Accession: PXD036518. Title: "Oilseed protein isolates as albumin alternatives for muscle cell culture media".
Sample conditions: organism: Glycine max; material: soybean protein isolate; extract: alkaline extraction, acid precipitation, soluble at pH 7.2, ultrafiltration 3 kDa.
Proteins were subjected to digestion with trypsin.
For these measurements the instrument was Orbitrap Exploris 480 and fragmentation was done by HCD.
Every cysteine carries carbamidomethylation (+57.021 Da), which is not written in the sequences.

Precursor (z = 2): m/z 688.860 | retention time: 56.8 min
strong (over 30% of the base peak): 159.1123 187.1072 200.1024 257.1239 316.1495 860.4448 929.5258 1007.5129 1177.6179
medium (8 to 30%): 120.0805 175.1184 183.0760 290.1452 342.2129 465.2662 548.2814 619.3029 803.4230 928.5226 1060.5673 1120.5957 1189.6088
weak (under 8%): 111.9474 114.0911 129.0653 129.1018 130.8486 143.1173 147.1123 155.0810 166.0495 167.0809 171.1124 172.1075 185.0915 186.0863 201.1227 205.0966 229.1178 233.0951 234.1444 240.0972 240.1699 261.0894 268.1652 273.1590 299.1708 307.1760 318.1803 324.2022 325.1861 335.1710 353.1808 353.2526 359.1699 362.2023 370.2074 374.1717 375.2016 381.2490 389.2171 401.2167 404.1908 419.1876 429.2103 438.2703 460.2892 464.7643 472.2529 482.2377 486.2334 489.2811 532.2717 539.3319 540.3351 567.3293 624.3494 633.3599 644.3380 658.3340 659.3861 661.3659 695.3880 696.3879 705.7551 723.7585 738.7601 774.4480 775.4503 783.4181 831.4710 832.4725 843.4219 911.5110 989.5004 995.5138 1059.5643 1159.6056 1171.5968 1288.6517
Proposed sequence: AQGLFGLASLEDR (confidence 99%)
Modified residues: none; Share of listed intensity explained: 54%; Protein match: Dirigent protein (DRR1, E0YNQ4); Protein positions: 166-178; Measured neutral mass: 1375.705 Da; Stretches of unproven order: A1-Q2, L7-A8
Identified fragments: [(175.1184, "y1"), (290.1452, "y2"), (419.1876, "y3"), (532.2717, "y4"), (619.3029, "y5"), (803.4230, "y7"), (860.4448, "y8"), (1007.5129, "y9"), (1120.5957, "y10"), (1177.6179, "y11"), (200.1024, "b2"), (257.1239, "b3"), (370.2074, "b4"), (843.4219, "y8-17"), (989.5004, "y9-18"), (1159.6056, "y11-18"), (1288.6517, "y12-17"), (644.3380, "y12-18^2+"), (183.0760, "b2-17"), (240.0972, "b3-17"), (353.1808, "b4-17"), (172.1075, "a2"), (342.2129, "a4"), (143.1173, "internal GL-28"), (171.1124, "internal GL"), (186.0863, "internal QG"), (201.1227, "internal SL"), (205.0966, "internal FG"), (299.1708, "internal QGL"), (318.1803, "internal GLF"), (375.2016, "internal GLFG"), (389.2171, "internal FGLA"), (120.0805, "imm. F")]